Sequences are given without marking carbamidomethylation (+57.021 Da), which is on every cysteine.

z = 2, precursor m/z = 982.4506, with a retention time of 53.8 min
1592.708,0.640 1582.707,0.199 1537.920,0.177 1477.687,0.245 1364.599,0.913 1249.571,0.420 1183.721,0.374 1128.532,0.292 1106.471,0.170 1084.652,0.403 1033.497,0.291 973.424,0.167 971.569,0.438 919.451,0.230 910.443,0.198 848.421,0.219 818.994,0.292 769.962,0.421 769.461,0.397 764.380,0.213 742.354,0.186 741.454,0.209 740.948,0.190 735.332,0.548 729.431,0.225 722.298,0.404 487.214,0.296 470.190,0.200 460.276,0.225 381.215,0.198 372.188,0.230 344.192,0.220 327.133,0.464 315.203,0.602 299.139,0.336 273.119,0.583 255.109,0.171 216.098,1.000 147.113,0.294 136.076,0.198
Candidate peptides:
  NTGVDIDSENAICDALEK	99%
Elemental formula: C79H130N22O34S; Theoretical neutral mass: 1962.8841 Da; Precursor error: +1.3 ppm; Matched intensity: 50%; From protein: T-complex protein 1 subunit theta (PSYICH_LOCUS4085, A0A9P0CHY5); Taxon: Psylliodes chrysocephalus; Neutral mass: 1962.887 Da; Stretches of unproven order: N1-T2, S8-E9, C13-D14, A15-E17
What each peak is:
147.113	y1
460.276	y4
735.332	y6
848.421	y7
919.451	y8
1033.497	y9
1249.571	y11
1364.599	y12
1477.687	y13
1592.708	y14
216.098	b2
273.119	b3
372.188	b4
487.214	b5
255.109	b3-H2O
470.190	b5-NH3
344.192	a4

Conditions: Biological source: Psylliodes chrysocephalus. Experimental condition: material: whole body, adult females (pool of 4). The sample was digested using trypsin. Note that the data were acquired on Q Exactive with HCD fragmentation.